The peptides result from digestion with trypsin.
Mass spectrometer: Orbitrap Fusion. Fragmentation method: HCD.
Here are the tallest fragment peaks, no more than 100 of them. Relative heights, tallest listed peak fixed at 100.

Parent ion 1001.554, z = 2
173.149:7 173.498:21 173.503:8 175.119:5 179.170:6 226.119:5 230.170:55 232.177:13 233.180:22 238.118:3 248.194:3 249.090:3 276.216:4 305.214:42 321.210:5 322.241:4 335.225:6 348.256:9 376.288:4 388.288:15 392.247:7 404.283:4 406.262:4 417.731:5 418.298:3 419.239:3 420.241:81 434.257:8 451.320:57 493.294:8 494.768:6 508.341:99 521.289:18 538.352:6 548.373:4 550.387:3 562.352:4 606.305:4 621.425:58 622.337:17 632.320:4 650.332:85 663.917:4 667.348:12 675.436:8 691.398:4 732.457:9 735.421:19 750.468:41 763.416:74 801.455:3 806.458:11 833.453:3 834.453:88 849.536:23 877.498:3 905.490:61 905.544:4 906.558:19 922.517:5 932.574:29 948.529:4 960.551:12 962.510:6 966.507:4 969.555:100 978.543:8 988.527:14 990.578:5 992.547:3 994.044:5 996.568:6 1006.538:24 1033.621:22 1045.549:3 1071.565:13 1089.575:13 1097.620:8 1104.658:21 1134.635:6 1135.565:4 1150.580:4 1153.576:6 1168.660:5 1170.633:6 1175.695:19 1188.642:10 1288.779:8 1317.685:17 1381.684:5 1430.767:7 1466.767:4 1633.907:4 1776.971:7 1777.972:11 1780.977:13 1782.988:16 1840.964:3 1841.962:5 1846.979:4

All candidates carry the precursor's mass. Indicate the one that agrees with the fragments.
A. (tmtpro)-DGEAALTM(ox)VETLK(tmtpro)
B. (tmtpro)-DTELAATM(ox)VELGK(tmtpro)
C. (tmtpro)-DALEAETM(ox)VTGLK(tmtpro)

Choice B, (tmtpro)-DTELAATM(ox)VELGK(tmtpro). Matched b and y ions by option: 5 for A, 17 for B and 4 for C.

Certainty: 0.99
Fragment annotation: 969.555: parent-CH4SO(2+) | 508.341: y2 | 834.453: b5 | 650.332: b3 | 420.241: b1 | 763.416: b4 | 905.490: b6 | 621.425: y3 | 451.320: y1 | 305.214: intact tag | 750.468: y4 | 932.574: y6-CH4SO | 1006.538: b7 | 849.536: y5 | 1033.621: y7-CH4SO | 1104.658: y8-CH4SO | 1175.695: y9-CH4SO | 735.421: a4 | 521.289: b2 | 622.337: a3 | 1317.685: b10-CH4SO | 988.527: b7-H2O | 1089.575: b8-CH4SO | 806.458: a5 | 1188.642: b9-CH4SO | 732.457: y4-H2O | 1288.779: y10-CH4SO | 493.294: a2 | 978.543: a7 | 1097.620: y7 | 1430.767: b11-CH4SO | 392.247: a1 | 996.568: y6 | 1153.576: b8 | 1381.684: b10 | 1168.660: y8 | 1135.565: b8-H2O | 632.320: b3-H2O | 992.547: parent-H2O(2+) | 877.498: a6 | 249.090: int. TM(ox)